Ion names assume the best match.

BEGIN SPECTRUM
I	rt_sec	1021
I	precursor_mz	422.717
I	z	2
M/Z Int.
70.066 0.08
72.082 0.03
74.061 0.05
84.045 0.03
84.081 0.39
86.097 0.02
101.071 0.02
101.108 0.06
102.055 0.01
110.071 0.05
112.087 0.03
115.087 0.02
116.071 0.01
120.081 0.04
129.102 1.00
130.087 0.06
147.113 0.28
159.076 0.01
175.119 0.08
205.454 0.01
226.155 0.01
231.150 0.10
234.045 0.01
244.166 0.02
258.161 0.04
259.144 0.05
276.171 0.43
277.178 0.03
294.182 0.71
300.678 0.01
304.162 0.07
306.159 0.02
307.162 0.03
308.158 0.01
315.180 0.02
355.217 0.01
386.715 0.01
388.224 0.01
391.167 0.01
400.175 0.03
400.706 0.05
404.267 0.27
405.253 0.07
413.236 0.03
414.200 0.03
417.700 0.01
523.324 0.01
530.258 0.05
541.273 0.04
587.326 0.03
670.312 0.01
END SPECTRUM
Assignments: 175.119 [y1], 70.066 [immonium P], 304.162 [y2], 74.061 [a1], 530.258 [y4], 541.273 [b5], 414.200 [precursor-17^2+], 84.045 [immonium E-18], 112.087 [immonium R-17], 315.180 [b3], 102.055 [immonium E], 670.312 [b6], 159.076 [b2]
Sequences that fit:
- TGRPEER [90%]
Elemental formula: C33H57N13O13; Intensity explained: 11%; Bonds covered: 4 of 6; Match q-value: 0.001; Organism: Homo sapiens; Precursor neutral mass: 843.419 Da

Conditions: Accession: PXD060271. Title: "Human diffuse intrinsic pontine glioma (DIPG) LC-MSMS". The sample was sourced from Homo sapiens. Proteins were subjected to digestion with trypsin. Instrument: Q Exactive HF, HCD.